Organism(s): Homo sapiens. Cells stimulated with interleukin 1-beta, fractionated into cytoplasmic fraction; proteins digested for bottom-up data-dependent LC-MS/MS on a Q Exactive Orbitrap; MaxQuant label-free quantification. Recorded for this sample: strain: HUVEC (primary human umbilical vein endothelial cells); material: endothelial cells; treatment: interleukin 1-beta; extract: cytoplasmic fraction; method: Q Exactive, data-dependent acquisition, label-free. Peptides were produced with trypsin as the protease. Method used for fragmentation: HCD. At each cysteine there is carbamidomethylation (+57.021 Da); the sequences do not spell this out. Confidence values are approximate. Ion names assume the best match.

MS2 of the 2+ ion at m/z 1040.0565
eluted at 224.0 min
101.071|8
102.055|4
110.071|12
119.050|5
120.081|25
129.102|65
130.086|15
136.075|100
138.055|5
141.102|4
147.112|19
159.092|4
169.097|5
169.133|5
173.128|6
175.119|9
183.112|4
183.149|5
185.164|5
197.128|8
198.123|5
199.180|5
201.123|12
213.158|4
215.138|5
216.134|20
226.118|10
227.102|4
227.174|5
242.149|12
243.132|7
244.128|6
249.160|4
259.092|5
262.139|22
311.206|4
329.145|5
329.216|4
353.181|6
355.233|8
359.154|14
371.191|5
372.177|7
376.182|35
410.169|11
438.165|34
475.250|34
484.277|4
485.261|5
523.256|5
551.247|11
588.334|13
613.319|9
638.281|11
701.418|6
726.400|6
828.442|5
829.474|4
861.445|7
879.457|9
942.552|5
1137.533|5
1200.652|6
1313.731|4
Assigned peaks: 147.112 y1, 262.139 y2, 376.182 y3, 475.250 y4, 588.334 y5, 701.418 y6, 829.474 y7, 942.552 y8, 1200.652 y10, 1313.731 y11, 438.165 b3, 551.247 b4, 638.281 b5, 879.457 b7, 1137.533 b9, 129.102 y1-18, 130.086 y1-17, 244.128 y2-18, 359.154 y3-17, 861.445 b7-18, 410.169 a3, 523.256 a4, 173.128 internal-LS-28, 183.112 internal-LS-18, 185.164 internal-IV-28, 198.123 internal-SK-18, 199.180 internal-LI-28, 201.123 internal-LS, 213.158 internal-IV, 215.138 internal-IE-28, 216.134 internal-SK, 227.174 internal-LI, 242.149 internal-LQ, 243.132 internal-IE, 259.092 internal-EE, 311.206 internal-LSK-18, 329.145 internal-VND, 329.216 internal-LSK, 353.181 internal-ELQ-18, 355.233 internal-LQL, 371.191 internal-ELQ, 372.177 internal-IEE, 484.277 internal-ELQL, 485.261 internal-IEEL, 101.071 immonium Q, 102.055 immonium E, 136.075 immonium Y
Proposed sequence: [Gln->pyro-Glu]-QYYLSKIEELQLIVNDK
P(correct): 99%
Modified residues: cyclisation to pyroglutamate on the N-terminus
Bond coverage: 13 of 16
Protein: 26S proteasome regulatory subunit 8 (PSMC5, P62195)
Location: 22-38
Neutral mass: 2078.098 Da
Order not fixed by the main ion series: Q1-Y3